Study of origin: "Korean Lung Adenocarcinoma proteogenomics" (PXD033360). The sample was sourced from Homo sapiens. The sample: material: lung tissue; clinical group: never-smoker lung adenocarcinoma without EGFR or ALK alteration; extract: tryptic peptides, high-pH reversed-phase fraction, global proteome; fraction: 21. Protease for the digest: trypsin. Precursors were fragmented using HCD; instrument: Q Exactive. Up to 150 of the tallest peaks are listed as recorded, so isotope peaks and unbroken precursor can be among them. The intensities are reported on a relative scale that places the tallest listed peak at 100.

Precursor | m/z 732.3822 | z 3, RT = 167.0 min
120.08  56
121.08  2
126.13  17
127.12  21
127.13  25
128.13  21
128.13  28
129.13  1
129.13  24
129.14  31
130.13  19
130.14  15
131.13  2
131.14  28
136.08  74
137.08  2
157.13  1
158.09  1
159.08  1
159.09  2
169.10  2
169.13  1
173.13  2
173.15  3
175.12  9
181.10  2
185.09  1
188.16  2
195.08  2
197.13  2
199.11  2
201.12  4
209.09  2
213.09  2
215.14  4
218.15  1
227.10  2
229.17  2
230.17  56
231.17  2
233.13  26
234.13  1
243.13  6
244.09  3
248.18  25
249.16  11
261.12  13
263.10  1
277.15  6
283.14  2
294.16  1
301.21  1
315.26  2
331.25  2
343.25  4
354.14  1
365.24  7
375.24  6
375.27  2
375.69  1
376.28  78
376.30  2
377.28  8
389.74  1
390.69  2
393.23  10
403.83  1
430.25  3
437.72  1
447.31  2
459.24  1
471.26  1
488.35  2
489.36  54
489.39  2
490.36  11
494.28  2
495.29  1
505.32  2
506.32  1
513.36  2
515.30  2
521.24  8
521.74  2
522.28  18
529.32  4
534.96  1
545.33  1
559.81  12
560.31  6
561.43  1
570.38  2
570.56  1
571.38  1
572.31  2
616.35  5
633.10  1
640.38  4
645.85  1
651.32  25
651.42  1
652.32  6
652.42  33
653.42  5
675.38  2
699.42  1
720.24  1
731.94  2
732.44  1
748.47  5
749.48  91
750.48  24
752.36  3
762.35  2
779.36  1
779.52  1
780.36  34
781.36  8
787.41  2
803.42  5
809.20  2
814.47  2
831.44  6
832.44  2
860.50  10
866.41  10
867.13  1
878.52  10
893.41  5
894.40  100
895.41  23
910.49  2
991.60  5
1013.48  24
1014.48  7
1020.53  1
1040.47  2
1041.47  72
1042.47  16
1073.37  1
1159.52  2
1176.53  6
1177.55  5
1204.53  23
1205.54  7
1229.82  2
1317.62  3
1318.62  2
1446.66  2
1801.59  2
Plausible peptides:
1. (tmt)-YEEENFYLEPYLK(tmt)	secure
Chemical formula: C99[13C]8H153N17[15N]2O30 | Calculated monoisotopic mass: 2194.1240 Da | Mass error: +0.4 ppm | Matched intensity: 85% | Bond coverage: 12 of 12 | Protein match: Cytochrome b-c1 complex subunit 7 (UQCRB, P14927) | Order not fixed by the main ion series: none
Assigned peaks: 894.40 is b5+, 749.48 is y4+, 376.28 is y1+, 136.08 is immonium Y, 1041.47 is b6+, 120.08 is immonium F, 230.17 is whole tag, 489.36 is y2+, 780.36 is b4+, 652.42 is y3+, 129.14 is reporter ion, 128.13 is reporter ion, 131.14 is reporter ion, 233.13 is internal PY-CO, 651.32 is b3+, 127.13 is reporter ion, 1013.48 is a6+, 129.13 is reporter ion, 750.48 is y4+ iso1, 895.41 is b5+ iso1, 1204.53 is b7+, 127.12 is reporter ion, 128.13 is reporter ion, 130.13 is reporter ion, 522.28 is b2+, 126.13 is reporter ion, 1042.47 is b6+ iso1, 130.14 is reporter ion, 261.12 is internal PY, 490.36 is y2+ iso1, 249.16 is internal YL-CO, 860.50 is y5-H2O+, 878.52 is y5+, 393.23 is b1+, 866.41 is a5+, 781.36 is b4+ iso1, 377.28 is y1+ iso1, 365.24 is a1+, 1014.48 is a6+ iso1, 1205.54 is b7+ iso1, 1176.53 is a7+, 652.32 is b3+ iso1, 277.15 is internal YL, 375.24 is y4++, 243.13 is internal LE, 991.60 is y6+, 653.42 is y3+ iso1, 215.14 is internal LE-CO, 1317.62 is b8+, 752.36 is a4+, 244.09 is internal EN, 121.08 is immonium F iso1, 137.08 is immonium Y iso1, 494.28 is a2+, 762.35 is b4-H2O+, 227.10 is internal EP, 199.11 is internal EP-CO, 1318.62 is b8+ iso1, 231.17 is whole tag iso1, 1446.66 is b9+, 209.09 is internal EP-H2O, 131.13 is reporter ion, 234.13 is internal PY-CO iso1, 129.13 is reporter ion